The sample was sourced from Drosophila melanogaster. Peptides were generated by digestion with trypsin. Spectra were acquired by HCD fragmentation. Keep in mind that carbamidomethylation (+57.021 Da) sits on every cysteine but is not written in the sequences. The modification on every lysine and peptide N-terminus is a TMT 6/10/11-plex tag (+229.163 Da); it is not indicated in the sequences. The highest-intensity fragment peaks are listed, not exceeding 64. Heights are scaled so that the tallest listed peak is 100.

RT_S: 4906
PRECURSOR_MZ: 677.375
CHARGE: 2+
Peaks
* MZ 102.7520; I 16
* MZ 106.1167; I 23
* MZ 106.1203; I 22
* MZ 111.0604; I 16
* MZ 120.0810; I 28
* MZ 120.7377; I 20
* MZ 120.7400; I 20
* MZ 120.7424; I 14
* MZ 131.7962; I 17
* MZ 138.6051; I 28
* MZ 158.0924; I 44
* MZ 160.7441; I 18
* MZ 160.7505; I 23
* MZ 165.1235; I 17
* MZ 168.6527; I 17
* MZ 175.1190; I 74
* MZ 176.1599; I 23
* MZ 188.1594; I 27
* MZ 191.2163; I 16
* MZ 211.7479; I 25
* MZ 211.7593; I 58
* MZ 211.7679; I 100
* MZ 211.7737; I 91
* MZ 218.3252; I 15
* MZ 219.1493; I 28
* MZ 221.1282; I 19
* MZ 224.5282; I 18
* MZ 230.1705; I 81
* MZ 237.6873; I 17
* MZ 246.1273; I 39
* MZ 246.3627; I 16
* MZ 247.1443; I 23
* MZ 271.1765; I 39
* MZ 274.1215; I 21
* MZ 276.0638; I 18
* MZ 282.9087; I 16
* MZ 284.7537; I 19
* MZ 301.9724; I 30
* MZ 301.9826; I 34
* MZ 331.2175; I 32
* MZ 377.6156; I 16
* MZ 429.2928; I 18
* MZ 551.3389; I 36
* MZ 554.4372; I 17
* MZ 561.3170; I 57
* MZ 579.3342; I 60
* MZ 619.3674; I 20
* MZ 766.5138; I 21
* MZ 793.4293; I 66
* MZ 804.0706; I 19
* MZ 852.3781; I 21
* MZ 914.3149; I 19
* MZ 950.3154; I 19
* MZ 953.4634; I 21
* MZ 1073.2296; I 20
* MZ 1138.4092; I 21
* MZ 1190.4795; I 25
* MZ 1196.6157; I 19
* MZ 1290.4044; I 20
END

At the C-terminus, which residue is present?
The residue is arginine (R).

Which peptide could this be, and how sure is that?
TTFVDCLIR
Posterior probability: 98%

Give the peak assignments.
120.0810: imm. F, 158.0924: y1-NH3, 175.1190: y1, 230.1705: intact tag, 271.1765: y2-NH3, 331.2175: b1, 551.3389: a3, 561.3170: y4, 579.3342: b3, 793.4293: b5, 953.4634: b6

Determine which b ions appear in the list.
b1, b3, b5 and b6.